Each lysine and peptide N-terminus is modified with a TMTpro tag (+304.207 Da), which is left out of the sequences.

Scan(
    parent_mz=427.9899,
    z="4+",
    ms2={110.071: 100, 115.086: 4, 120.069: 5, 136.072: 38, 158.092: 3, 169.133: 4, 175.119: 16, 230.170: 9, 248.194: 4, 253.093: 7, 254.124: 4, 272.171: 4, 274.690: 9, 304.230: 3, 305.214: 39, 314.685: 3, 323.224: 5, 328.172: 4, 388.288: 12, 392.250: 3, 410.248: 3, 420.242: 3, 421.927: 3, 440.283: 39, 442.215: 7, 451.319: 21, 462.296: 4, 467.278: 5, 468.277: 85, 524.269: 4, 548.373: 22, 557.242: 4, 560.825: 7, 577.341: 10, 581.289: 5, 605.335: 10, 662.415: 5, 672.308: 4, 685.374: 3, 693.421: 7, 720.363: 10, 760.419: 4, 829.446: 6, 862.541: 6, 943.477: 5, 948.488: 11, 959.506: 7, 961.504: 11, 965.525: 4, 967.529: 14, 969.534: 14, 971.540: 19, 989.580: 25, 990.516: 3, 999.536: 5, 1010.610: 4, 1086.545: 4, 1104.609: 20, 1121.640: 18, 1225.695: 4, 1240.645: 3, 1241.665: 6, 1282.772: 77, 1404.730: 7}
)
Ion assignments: immonium H 110.071, b1 468.277, whole tag 305.214, a1 440.283, y6 989.580, y2 548.373, y1 451.319, y7 1104.609, b2 605.335, a2 577.341, b3 720.363, y2²⁺ 274.690, GNRN internal 442.215, HD internal 253.093, y8 1241.665, b7²⁺ 581.289, y3 662.415, b6²⁺ 524.269, GNR internal 328.172
Best match: YHDGNRNPK [very strong]
Mods: only the fixed ones | Calculated monoisotopic mass: 1707.9302 Da | Error: +0.2 ppm | Share of listed intensity explained: 52% | Backbone bonds with an ion: 6 of 8 | Protein match: Prolyl 4-hydroxylase subunit alpha-1 (P4ha1, Q60715) | Organism: Mus musculus | Neutral mass: 1707.930 Da

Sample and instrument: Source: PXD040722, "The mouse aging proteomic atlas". The analysed material came from Mus musculus. Sample conditions: strain: C57BL/6J; genotype: wild type; mixed in run: ages 6, 15, 24 and 30 months. Digestion: trypsin. Spectrometer: Orbitrap Fusion Lumos.